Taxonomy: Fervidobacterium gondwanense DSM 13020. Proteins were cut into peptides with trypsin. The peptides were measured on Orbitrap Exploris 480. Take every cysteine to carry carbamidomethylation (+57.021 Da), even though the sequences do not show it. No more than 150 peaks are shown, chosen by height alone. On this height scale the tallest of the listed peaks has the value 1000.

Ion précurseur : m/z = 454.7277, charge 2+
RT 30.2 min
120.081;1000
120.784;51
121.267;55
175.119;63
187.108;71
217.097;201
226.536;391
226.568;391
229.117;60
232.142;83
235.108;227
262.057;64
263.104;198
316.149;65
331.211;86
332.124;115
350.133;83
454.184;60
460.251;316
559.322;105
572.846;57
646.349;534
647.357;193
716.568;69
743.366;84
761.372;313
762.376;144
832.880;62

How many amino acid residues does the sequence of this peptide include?
8 residues in total.

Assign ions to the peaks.
175.119 y(1) | 232.142 y(2) | 331.211 y(3) | 460.251 y(4) | 559.322 y(5) | 646.349 y(6) | 761.372 y(7) | 263.104 b(2) | 350.133 b(3) | 743.366 y(7)-18 | 332.124 b(3)-18 | 235.108 a(2) | 187.108 internal SV | 229.117 internal VE | 316.149 internal SVE | 120.081 imm(F) | 647.357 y(6) isotope | 762.376 y(7) isotope

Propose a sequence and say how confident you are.
FDSVEVGR, high

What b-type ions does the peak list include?
b2 and b3.

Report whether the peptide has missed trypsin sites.
Missed sites: 0.

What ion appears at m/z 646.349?
At m/z 646.349: y(6), corresponding to the last 6 residues (SVEVGR), charge 1+.

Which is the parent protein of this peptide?
Monosaccharide ABC transporter substrate-binding protein, CUT2 family (SAMN02745226_00333, A0A1M7RY77), residues 125 to 132.